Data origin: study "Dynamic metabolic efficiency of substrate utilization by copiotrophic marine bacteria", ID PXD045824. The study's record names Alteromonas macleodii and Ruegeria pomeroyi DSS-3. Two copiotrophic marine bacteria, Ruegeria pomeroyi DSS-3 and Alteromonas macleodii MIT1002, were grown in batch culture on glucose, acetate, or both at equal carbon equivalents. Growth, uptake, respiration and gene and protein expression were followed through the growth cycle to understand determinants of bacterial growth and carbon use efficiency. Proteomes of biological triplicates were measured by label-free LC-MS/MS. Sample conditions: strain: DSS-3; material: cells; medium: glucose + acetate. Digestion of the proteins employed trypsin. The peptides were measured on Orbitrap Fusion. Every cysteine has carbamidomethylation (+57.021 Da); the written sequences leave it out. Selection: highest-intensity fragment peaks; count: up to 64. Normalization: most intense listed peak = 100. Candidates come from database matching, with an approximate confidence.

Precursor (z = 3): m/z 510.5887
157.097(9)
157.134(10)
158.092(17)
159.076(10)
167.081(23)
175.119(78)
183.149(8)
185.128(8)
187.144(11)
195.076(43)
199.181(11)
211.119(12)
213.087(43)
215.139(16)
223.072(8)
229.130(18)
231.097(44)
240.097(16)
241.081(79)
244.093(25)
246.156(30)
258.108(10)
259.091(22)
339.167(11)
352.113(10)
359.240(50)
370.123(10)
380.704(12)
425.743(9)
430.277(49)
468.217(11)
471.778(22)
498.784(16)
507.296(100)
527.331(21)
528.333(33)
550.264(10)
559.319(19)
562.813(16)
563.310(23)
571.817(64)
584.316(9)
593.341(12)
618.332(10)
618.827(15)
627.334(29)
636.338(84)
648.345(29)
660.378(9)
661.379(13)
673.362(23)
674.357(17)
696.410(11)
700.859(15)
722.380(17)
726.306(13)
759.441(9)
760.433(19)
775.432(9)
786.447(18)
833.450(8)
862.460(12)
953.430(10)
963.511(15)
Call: EEEEARLNEALAR
Confidence in the match: secure, 99%
PTMs: none
Chemical formula: C62H104N20O25
Calculated mass: 1528.7481 Da
Matched intensity: 62%
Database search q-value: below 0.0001
Protein match: Valine--tRNA ligase (valS, Q5LP30)
Location: 1003-1015
Taxon: Ruegeria pomeroyi
Order taken from the database: none
Peak labels: y1 +R at 175.119, y2 +A at 246.156, y3 +L at 359.240, y4 +A at 430.277, y5 +E at 559.319, y6 +N at 673.362, y7 +L at 786.447, y8++ +R at 471.778, y9++ +A at 507.296, y10++ +E at 571.817, y11++ +E at 636.338, y12++ +E at 700.859, b2 +EE at 259.091, y1-NH3 at 158.092, y2-NH3 at 229.130, y9-NH3++ at 498.784, y10-H2O++ at 562.813, y10-NH3++ at 563.310, y11-H2O++ at 627.334, b2-H2O at 241.081, b3-H2O at 370.123, b6-H2O at 726.306, b8-H2O at 953.430, a2 at 231.097, int AL-CO at 157.134, int AL at 185.128, int NE at 244.093